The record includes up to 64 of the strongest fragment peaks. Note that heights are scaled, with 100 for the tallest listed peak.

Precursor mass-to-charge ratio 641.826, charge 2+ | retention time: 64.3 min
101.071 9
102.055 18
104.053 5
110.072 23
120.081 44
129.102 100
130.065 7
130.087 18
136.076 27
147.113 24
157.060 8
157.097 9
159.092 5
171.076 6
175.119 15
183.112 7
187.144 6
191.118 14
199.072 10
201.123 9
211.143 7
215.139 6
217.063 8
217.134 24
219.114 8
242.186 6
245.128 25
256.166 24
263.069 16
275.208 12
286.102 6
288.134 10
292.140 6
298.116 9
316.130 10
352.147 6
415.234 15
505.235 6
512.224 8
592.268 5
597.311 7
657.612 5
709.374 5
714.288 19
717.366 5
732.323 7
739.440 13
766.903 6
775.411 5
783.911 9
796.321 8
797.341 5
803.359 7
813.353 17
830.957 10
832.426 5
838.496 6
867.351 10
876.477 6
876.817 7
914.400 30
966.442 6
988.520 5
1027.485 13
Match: VGVLTVSDSCFR
Certainty: very strong, 99%
Alternatives: -
Modified residues: none | Calculated mass: 1281.6387 Da | Share of listed intensity explained: 37% | Backbone bonds with an ion: 7 of 11 | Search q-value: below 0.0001 | Protein: Gephyrin (GPHN, Q9NQX3) | Protein positions: 17-28 | Organism: Homo sapiens | Observed mass: 1281.637 Da | Order taken from the database: V1-G2, S7-D8, S9-F11
Interpreted peaks:
101.071 9 unassigned
102.055 18 unassigned
104.053 5 unassigned
110.072 23 unassigned
120.081 44 imm. F
129.102 100 a2
130.065 7 unassigned
130.087 18 unassigned
136.076 27 unassigned
147.113 24 unassigned
157.060 8 unassigned
157.097 9 b2
159.092 5 unassigned
171.076 6 unassigned
175.119 15 y1
183.112 7 unassigned
187.144 6 unassigned
191.118 14 unassigned
199.072 10 unassigned
201.123 9 unassigned
211.143 7 unassigned
215.139 6 unassigned
217.063 8 unassigned
217.134 24 unassigned
219.114 8 unassigned
242.186 6 unassigned
245.128 25 unassigned
256.166 24 b3
263.069 16 unassigned
275.208 12 unassigned
286.102 6 unassigned
288.134 10 unassigned
292.140 6 unassigned
298.116 9 unassigned
316.130 10 unassigned
352.147 6 unassigned
415.234 15 unassigned
505.235 6 y9-H2O^2+
512.224 8 y4
592.268 5 unassigned
597.311 7 unassigned
657.612 5 unassigned
709.374 5 unassigned
714.288 19 y6
717.366 5 unassigned
732.323 7 unassigned
739.440 13 unassigned
766.903 6 unassigned
775.411 5 unassigned
783.911 9 unassigned
796.321 8 y7-NH3
797.341 5 unassigned
803.359 7 unassigned
813.353 17 y7
830.957 10 unassigned
832.426 5 unassigned
838.496 6 unassigned
867.351 10 unassigned
876.477 6 unassigned
876.817 7 unassigned
914.400 30 y8
966.442 6 unassigned
988.520 5 unassigned
1027.485 13 y9

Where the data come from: Sample source (organism): Homo sapiens. The sample: strain: HEK293; material: cell lysate; extract: GFP-Trap affinity pull-down. Enzyme used for proteolysis: trypsin. Fragmentation by HCD; spectra measured on Q Exactive HF-X.